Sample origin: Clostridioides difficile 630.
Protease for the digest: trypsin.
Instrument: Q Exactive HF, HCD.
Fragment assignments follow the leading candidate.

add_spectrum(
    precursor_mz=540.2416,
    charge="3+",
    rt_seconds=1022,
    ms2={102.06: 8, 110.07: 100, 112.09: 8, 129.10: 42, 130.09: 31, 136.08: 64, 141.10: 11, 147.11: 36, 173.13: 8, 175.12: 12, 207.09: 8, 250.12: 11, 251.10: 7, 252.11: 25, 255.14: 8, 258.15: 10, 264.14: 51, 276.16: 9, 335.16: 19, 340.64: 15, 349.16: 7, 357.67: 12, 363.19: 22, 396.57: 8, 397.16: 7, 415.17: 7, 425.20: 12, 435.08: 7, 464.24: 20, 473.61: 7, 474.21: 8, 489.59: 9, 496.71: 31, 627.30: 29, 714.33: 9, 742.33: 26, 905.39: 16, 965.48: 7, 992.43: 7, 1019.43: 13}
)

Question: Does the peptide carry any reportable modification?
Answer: Yes. Reportable: carbamidomethylation on K4.

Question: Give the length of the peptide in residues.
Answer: The peptide has 12 residues.

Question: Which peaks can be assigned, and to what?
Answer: y1 at 147.11; y2 at 276.16; y3 at 363.19; y4 at 464.24; y5 at 627.30; y6 at 742.33; y7 at 905.39; y8 at 1019.43; b2 at 252.11; b3 at 415.17; b5 at 714.33; b5^2+ at 357.67; b7 at 992.43; b7^2+ at 496.71; y1-H2O at 129.10; y1-NH3 at 130.09; y2-H2O at 258.15; b3-H2O at 397.16; b5-NH3^2+ at 349.16; immonium E at 102.06; immonium H at 110.07; immonium Y at 136.08

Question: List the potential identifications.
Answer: HNYK(cam)NYDYTSEK 90%

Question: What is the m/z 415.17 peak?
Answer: The ion observed at m/z 415.17 is b3. It represents the first 3 residues (HNY), charge 1+.